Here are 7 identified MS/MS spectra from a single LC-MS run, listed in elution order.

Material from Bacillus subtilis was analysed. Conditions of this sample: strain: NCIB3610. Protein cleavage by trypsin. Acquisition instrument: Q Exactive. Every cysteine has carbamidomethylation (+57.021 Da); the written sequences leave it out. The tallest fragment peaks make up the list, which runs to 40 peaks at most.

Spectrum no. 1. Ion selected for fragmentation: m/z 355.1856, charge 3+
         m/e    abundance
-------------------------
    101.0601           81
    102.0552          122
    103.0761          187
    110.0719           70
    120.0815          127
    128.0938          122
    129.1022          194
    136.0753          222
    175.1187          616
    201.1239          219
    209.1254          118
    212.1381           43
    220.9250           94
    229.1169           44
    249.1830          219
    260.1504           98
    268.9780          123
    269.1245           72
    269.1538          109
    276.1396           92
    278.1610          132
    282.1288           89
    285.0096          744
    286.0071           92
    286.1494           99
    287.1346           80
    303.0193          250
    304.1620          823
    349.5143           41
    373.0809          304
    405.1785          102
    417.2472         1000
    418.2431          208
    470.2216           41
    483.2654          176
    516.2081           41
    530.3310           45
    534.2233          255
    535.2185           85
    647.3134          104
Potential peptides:
1) M(+15.99)KEEIIER, 99%
Marked peaks:
* 417.2472 = y3
* 304.1620 = y2
* 175.1187 = y1
* 534.2233 = b4
* 102.0552 = immonium E
* 209.1254 = y3²⁺
* 647.3134 = b5
* 405.1785 = b3
* 286.1494 = y2-H2O
* 276.1396 = b2
* 287.1346 = y2-NH3
* 530.3310 = y4
* 212.1381 = b2-CH4SO
* 516.2081 = b4-H2O
* 349.5143 = p-NH3³⁺
* 470.2216 = b4-CH4SO

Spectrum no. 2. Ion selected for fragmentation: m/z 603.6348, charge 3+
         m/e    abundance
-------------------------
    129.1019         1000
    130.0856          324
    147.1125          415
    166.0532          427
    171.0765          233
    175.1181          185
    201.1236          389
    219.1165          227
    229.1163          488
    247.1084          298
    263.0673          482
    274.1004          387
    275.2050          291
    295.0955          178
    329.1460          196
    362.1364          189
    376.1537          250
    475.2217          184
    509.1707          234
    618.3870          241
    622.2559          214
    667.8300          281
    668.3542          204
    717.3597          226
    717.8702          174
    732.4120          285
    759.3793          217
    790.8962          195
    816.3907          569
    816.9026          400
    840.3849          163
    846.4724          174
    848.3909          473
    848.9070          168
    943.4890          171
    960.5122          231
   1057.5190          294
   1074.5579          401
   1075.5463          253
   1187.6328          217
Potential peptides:
1) IDM(+15.99)VM(+15.99)INNNNTELKK, 99%
Marked peaks:
* 129.1019 = y1-H2O
* 229.1163 = b2
* 263.0673 = internal DM(+15.99)
* 848.3909 = y14²⁺
* 147.1125 = y1
* 1074.5579 = y9
* 201.1236 = a2
* 130.0856 = y1-NH3
* 247.1084 = internal M(+15.99)V
* 1057.5190 = y9-NH3
* 275.2050 = y2
* 732.4120 = y6
* 667.8300 = y11²⁺
* 376.1537 = b3
* 618.3870 = y5
* 509.1707 = internal DM(+15.99)VM(+15.99)
* 960.5122 = y8
* 219.1165 = internal M(+15.99)V-CO
* 1187.6328 = y10
* 622.2559 = b5
* 790.8962 = y13²⁺
* 362.1364 = internal DM(+15.99)V
* 475.2217 = b4
* 846.4724 = y7
* 943.4890 = y8-NH3

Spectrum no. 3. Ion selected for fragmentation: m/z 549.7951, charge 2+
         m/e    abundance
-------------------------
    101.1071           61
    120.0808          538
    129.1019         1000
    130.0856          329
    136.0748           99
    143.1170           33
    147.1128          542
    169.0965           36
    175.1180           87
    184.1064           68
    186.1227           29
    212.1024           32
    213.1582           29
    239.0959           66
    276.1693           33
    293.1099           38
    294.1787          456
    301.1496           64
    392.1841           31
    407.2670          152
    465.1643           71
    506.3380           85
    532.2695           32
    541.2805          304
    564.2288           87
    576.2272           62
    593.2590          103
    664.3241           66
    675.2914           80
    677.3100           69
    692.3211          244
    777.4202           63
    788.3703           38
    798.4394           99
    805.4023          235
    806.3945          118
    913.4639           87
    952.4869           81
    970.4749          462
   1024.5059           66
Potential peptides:
1) KGDYEVLFK, 99%
Marked peaks:
* 129.1019 = y1-H2O
* 147.1128 = y1
* 120.0808 = immonium F
* 970.4749 = y8
* 294.1787 = y2
* 130.0856 = y1-NH3
* 541.2805 = p-NH3²⁺
* 692.3211 = b6
* 805.4023 = b7
* 407.2670 = y3
* 593.2590 = b5
* 136.0748 = immonium Y
* 798.4394 = y6
* 913.4639 = y7
* 506.3380 = y4
* 952.4869 = b8
* 675.2914 = b6-NH3
* 664.3241 = a6
* 301.1496 = b3
* 576.2272 = b5-NH3
* 101.1071 = a1
* 293.1099 = internal YE
* 788.3703 = b7-NH3
* 169.0965 = b2-NH3
* 276.1693 = y2-H2O
* 186.1227 = b2
* 213.1582 = internal VL

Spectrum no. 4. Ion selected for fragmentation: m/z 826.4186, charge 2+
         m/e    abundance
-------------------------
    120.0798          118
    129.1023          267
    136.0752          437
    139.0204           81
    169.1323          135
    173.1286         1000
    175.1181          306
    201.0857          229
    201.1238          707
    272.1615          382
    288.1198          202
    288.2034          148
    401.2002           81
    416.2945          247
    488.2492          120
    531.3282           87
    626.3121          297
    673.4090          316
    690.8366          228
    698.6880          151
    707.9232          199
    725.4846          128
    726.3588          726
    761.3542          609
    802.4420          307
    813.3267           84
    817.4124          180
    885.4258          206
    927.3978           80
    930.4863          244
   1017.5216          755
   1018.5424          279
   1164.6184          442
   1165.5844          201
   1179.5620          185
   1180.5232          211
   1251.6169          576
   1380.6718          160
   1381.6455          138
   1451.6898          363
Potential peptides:
1) TVAESFSQEAADKLR, 99%
Marked peaks:
* 173.1286 = a2
* 1017.5216 = y9
* 726.3588 = y13²⁺
* 201.1238 = b2
* 1251.6169 = y11
* 1164.6184 = y10
* 272.1615 = b3
* 1451.6898 = y13
* 673.4090 = y6
* 802.4420 = y7
* 175.1181 = y1
* 626.3121 = y11²⁺
* 416.2945 = y3
* 930.4863 = y8
* 201.0857 = internal AE
* 690.8366 = y12²⁺
* 288.1198 = internal AES
* 817.4124 = p-H2O²⁺
* 1380.6718 = y12
* 288.2034 = y2
* 120.0798 = immonium F
* 531.3282 = y4
* 401.2002 = b4

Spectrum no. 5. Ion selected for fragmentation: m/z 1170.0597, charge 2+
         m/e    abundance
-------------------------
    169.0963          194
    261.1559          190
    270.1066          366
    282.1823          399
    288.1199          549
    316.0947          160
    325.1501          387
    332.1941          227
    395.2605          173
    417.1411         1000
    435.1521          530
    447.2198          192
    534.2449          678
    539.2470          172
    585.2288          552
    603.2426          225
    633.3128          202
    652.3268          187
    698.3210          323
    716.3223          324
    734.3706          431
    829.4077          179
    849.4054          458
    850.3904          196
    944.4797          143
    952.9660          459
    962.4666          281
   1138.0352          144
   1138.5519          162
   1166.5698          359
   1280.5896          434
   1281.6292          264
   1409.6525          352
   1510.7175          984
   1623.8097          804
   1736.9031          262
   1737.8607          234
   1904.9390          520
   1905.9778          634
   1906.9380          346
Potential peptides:
1) ESAM(+15.99)PALLTENGFIDTVSDANK, 99%
Marked peaks:
* 417.1411 = b4-H2O
* 1510.7175 = y14
* 1623.8097 = y15
* 534.2449 = y5
* 585.2288 = b6-H2O
* 288.1199 = b3
* 435.1521 = b4
* 1904.9390 = y18
* 952.9660 = y18²⁺
* 849.4054 = y8
* 1280.5896 = y12
* 734.3706 = y7
* 282.1823 = internal PAL
* 270.1066 = b3-H2O
* 1166.5698 = y11
* 1409.6525 = y13
* 716.3223 = b7
* 698.3210 = b7-H2O
* 962.4666 = y9
* 1736.9031 = y16
* 332.1941 = y3
* 603.2426 = b6
* 633.3128 = y6
* 169.0963 = internal PA
* 447.2198 = y4
* 261.1559 = y2
* 652.3268 = b7-CH4SO
* 829.4077 = b8
* 539.2470 = b6-CH4SO
* 944.4797 = y9-H2O

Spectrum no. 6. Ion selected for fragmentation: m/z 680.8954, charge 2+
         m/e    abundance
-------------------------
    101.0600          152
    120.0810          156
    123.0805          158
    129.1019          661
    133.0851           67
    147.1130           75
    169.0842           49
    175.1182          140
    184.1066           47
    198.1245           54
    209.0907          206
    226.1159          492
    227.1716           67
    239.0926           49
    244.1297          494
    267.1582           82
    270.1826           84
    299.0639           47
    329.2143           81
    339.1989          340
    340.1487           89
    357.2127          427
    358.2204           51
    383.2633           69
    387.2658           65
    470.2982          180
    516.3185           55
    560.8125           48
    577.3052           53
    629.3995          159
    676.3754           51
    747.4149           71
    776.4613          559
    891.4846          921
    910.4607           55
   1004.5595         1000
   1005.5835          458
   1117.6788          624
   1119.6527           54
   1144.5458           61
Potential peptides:
1) DKLLDFIEVLR, 99%
Marked peaks:
* 1004.5595 = y8
* 891.4846 = y7
* 1117.6788 = y9
* 776.4613 = y6
* 244.1297 = b2
* 226.1159 = b2-H2O
* 357.2127 = b3
* 339.1989 = b3-H2O
* 470.2982 = b4
* 629.3995 = y5
* 120.0810 = immonium F
* 175.1182 = y1
* 329.2143 = a3
* 387.2658 = y3
* 516.3185 = y4

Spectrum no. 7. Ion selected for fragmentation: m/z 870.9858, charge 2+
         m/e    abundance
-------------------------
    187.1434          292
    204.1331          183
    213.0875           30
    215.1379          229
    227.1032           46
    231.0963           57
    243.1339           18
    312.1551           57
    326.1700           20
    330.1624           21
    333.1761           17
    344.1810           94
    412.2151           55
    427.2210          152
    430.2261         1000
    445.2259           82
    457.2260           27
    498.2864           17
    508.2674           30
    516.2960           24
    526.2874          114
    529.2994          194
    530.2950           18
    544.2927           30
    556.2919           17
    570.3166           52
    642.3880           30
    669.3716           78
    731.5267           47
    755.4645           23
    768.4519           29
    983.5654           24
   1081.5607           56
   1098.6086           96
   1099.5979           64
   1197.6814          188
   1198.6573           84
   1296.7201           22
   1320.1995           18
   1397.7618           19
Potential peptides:
1) TLETVVDDILLVPEGK, 99%
Marked peaks:
* 430.2261 = y4
* 187.1434 = a2
* 215.1379 = b2
* 529.2994 = y5
* 1197.6814 = y11
* 204.1331 = y2
* 427.2210 = b4-H2O
* 526.2874 = b5-H2O
* 1098.6086 = y10
* 344.1810 = b3
* 445.2259 = b4
* 1099.5979 = b10
* 312.1551 = internal ETV-H2O
* 231.0963 = internal ET
* 1081.5607 = b10-H2O
* 412.2151 = y4-H2O
* 227.1032 = internal PE
* 642.3880 = y6
* 544.2927 = b5
* 213.0875 = internal ET-H2O
* 457.2260 = internal DDIL
* 983.5654 = y9
* 755.4645 = y7
* 1296.7201 = y12
* 330.1624 = internal ETV
* 326.1700 = b3-H2O
* 1397.7618 = y13
* 243.1339 = internal LE
* 333.1761 = y3